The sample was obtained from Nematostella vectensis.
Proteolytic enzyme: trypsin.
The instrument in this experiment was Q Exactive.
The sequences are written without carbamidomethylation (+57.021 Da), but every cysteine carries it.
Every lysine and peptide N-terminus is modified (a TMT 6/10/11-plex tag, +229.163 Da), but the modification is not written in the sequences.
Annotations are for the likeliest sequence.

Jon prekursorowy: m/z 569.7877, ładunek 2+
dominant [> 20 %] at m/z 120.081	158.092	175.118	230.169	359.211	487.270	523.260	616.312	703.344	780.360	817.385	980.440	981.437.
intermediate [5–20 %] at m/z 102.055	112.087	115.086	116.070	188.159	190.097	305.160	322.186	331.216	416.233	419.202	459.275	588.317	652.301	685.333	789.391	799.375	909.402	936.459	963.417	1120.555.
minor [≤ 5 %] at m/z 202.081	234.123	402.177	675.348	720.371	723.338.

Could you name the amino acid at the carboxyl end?
R = arginine.

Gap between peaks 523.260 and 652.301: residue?
A difference of 129.041 is observed; it matches glutamate (E), residue mass 129.043.

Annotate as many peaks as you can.
175.118 = y1 +R | 322.186 = y2 +F | 523.260 = y4 +SN | 652.301 = y5 +E | 723.338 = y6 +A | 780.360 = y7 +G | 359.211 = b1 +E | 416.233 = b2 +G | 487.270 = b3 +A | 616.312 = b4 +E | 703.344 = b5 +S | 817.385 = b6 +N | 158.092 = y1-NH3 | 305.160 = y2-NH3 | 419.202 = y3-NH3 | 685.333 = b5-H2O | 799.375 = b6-H2O | 331.216 = a1 | 459.275 = a3 | 588.317 = a4 | 675.348 = a5 | 789.391 = a6 | 202.081 = SN internal | 102.055 = immonium E | 112.087 = immonium R-NH3 | 120.081 = immonium F | 230.169 = intact tag

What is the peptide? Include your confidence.
EGAESNFR (almost certain)

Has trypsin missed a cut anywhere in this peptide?
None present.